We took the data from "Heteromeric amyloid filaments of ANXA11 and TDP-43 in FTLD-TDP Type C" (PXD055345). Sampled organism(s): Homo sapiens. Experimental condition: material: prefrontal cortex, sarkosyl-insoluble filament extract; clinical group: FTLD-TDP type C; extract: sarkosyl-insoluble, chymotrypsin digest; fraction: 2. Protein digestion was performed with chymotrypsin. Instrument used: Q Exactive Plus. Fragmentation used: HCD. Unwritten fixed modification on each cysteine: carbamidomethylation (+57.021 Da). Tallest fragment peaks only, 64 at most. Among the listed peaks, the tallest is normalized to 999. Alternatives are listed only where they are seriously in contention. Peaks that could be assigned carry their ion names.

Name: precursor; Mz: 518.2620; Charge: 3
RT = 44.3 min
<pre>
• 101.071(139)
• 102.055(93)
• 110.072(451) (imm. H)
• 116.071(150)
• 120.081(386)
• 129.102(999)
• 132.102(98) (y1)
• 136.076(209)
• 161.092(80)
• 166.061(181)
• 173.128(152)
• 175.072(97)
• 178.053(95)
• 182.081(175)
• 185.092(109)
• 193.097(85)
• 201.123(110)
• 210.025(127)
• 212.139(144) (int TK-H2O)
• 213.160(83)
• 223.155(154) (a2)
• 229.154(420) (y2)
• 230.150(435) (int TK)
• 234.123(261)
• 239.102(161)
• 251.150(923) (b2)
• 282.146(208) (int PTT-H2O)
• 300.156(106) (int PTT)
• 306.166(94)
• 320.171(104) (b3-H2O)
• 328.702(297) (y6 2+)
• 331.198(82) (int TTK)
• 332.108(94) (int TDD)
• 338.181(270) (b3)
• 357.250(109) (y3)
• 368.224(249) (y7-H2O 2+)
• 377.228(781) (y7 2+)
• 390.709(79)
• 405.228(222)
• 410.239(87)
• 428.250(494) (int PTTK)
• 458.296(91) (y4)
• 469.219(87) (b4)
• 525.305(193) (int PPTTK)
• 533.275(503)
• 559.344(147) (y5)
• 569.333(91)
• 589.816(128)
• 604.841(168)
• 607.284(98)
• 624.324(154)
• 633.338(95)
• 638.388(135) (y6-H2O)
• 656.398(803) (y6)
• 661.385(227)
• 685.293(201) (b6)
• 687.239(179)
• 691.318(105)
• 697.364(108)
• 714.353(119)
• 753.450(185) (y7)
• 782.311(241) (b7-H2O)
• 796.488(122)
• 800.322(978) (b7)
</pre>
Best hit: LHSMTDDPPTTKPL (99%)
Molecular formula: C67H109N17O23S
Calculated mass: 1551.7603 Da
Intensity explained: 57%
Bond coverage: 11 of 13
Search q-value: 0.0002
Species: Homo sapiens
Measured neutral mass: 1551.764 Da